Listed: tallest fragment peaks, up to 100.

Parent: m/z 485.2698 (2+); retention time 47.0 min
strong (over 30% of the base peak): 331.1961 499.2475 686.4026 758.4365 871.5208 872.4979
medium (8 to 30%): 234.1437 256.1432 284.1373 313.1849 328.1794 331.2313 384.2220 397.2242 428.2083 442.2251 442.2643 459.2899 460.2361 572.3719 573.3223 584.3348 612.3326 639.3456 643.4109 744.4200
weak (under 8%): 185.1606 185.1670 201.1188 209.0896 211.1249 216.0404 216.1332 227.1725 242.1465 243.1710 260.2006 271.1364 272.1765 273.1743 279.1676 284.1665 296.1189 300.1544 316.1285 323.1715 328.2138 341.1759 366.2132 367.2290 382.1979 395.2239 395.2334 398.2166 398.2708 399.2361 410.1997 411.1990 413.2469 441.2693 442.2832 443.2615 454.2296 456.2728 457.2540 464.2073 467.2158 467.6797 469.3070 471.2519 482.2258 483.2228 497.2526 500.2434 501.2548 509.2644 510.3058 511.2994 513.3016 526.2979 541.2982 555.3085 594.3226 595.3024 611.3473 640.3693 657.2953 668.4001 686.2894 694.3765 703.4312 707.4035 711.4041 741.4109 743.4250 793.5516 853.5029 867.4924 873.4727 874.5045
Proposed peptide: PWILEPSK (0.99)
Calculated mass: 968.5331 Da; Error: -8.3 ppm; Explained intensity: 25%; Bonds covered: 5 of 7; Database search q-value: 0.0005; From protein: Nuclear pore membrane glycoprotein 210 (NUP210, Q8TEM1); Measured neutral mass: 968.525 Da
Ion assignments:
686.4026  y6
331.1961  y3
284.1373  b2
573.3223  y5
397.2242  b3
442.2251  y4-H2O
460.2361  y4
313.1849  y3-H2O
256.1432  a2
639.3456  b5
234.1437  y2
510.3058  b4
216.1332  y2-H2O
555.3085  y5-H2O
668.4001  y6-H2O

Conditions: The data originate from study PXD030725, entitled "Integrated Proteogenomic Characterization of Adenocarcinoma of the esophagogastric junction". Derived from Homo sapiens. The sample: material: esophagogastric junction tissue. Digestion: trypsin. Instrument of acquisition: autoflex.